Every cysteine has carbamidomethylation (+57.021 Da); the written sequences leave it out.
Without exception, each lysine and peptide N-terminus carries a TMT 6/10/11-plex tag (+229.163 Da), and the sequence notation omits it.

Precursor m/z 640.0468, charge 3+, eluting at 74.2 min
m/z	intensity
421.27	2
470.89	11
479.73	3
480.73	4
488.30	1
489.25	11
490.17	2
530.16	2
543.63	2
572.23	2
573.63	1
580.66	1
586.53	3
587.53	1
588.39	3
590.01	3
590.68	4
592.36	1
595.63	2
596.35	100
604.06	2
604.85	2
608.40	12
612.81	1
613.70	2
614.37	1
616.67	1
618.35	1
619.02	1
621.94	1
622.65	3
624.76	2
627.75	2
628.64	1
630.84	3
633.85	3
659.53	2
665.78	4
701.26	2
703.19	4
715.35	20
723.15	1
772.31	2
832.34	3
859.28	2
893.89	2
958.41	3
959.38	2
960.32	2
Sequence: TLSQLSVQEDVKI
Match probability: 0.90
Formula: C79[13C]8H150N18[15N]2O27
Monoisotopic mass: 1917.1188 Da
Error: -0.1 ppm
Explained intensity: 36%
Protein: Activin receptor type-1B (Acvr1b, Q61271)
Position in protein: 493-505
Protein's organism: Mus musculus
Residues whose order the peaks leave open: T1-L5, S6-V7, K12-I13
What each peak is: 470.89 b7-H2O++ | 479.73 b7++ | 480.73 y6++ | 489.25 y2 | 490.17 y2 13C | 543.63 b8++ | 588.39 y3 | 608.40 b9++ | 665.78 b10++ | 703.19 y4 | 715.35 b11++ | 772.31 b5 | 832.34 y5 | 958.41 b7 | 959.38 b7 13C | 960.32 y6

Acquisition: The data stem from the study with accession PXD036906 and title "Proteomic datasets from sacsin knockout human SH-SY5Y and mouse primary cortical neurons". The biological material was derived from Mus musculus. The protease used was trypsin. Fragment ions were generated by CID. Fragment tolerance: 0.5 m/z.